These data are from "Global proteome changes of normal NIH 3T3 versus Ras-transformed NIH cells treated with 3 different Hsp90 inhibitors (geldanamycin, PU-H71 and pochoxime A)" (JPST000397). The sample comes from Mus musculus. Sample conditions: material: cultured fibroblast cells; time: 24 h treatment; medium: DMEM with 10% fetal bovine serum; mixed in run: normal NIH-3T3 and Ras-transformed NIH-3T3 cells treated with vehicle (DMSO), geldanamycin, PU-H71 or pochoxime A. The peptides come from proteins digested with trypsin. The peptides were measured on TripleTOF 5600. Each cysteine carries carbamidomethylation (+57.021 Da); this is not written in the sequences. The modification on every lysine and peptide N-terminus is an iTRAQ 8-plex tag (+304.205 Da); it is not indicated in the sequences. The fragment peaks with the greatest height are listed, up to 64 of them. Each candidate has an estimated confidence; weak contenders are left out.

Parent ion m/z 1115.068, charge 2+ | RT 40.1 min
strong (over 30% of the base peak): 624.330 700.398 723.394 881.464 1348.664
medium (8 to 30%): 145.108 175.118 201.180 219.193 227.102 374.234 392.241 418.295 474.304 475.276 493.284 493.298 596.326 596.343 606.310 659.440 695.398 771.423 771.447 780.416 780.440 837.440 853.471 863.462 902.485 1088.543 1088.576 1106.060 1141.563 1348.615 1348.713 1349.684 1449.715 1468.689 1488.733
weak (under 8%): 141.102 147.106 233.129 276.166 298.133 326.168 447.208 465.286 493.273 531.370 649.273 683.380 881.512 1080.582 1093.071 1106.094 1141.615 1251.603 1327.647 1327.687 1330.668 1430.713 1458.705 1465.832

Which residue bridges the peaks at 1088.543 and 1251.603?
For a gap of 163.060, the match is tyrosine (Y), with residue mass 163.063.

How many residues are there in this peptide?
Its length is 17 residues.

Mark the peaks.
175.118 = y1; 276.166 = y2; 474.304 = y4; 700.398 = y6; 771.447 = y7; 902.485 = y8; 1088.543 = y9; 1251.603 = y10; 1348.664 = y11; 1449.715 = y12; 392.241 = b1; 493.298 = b2; 624.330 = b3; 723.394 = b4; 780.416 = b5; 881.464 = b6; 1327.647 = b9; 1458.705 = b10; 683.380 = y6-NH3; 1330.668 = y11-H2O; 1488.733 = y13-H2O; 475.276 = b2-H2O; 863.462 = b6-H2O; 596.343 = a3; 853.471 = a6; 1430.713 = a10; 1106.060 = precursor-H2O++; 227.102 = internal-PE; 326.168 = internal-PEV; 649.273 = internal-PYWMA

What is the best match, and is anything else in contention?
- STMVGTPYWMAPEVVTR, almost certain

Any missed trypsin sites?
None present.

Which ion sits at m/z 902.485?
m/z 902.485 is due to y8, that is, the last 8 residues (MAPEVVTR), charge 1+.

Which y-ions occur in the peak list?
y1, y2, y4, y6, y7, y8, y9, y10, y11 and y12.

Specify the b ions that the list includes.
b1, b2, b3, b4, b5, b6, b9 and b10.